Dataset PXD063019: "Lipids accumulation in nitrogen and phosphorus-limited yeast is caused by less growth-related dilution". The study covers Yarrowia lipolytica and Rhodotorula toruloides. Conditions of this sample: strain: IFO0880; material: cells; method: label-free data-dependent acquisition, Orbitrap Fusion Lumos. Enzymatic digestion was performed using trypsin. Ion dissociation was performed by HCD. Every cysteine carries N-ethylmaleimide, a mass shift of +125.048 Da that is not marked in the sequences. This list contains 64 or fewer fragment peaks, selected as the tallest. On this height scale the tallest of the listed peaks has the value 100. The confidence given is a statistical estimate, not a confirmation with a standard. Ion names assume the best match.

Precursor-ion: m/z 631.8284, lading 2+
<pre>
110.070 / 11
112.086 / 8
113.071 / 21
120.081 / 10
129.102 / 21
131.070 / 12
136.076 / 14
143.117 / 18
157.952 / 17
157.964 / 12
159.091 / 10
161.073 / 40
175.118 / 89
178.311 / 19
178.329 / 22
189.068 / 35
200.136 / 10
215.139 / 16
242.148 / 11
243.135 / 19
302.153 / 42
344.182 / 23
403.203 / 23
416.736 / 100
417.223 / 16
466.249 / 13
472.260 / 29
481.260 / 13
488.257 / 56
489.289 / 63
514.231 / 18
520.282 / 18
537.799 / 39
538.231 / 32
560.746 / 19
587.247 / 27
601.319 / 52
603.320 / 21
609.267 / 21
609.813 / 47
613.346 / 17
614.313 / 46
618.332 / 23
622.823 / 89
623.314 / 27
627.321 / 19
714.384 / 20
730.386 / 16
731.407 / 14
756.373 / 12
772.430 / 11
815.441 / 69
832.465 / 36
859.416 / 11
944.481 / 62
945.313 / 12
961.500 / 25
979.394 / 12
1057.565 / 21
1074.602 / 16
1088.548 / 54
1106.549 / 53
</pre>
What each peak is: 175.118 -> y1+ +R | 489.289 -> y4+ +TGR | 618.332 -> y5+ +E | 731.407 -> y6+ +L | 832.465 -> y7+ +T | 416.736 -> y7++ | 961.500 -> y8+ +E | 481.260 -> y8++ | 1074.602 -> y9+ +L | 537.799 -> y9++ | 603.320 -> y10++ +M | 189.068 -> b2+ +GM | 302.153 -> b3+ +L | 1088.548 -> b10+ | 472.260 -> y4-NH3+ | 714.384 -> y6-NH3+ | 815.441 -> y7-NH3+ | 944.481 -> y8-NH3+ | 1057.565 -> y9-NH3+ | 514.231 -> b5-H2O+ | 627.321 -> b6-H2O+ | 756.373 -> b7-H2O+ | 161.073 -> a2+ | 622.823 -> prec-H2O++ | 623.314 -> prec-NH3++ | 215.139 -> internal-TL | 243.135 -> internal-LE | 344.182 -> internal-LET | 112.086 -> immonium R-NH3
Top candidate: GMLETLETGRR (secure, 99%)
Mods: none
Elemental formula: C51H91N17O18S
Calculated monoisotopic mass: 1261.6449 Da
Matched intensity: 60%
Cleavages seen: 8 of 10
Measured neutral mass: 1261.642 Da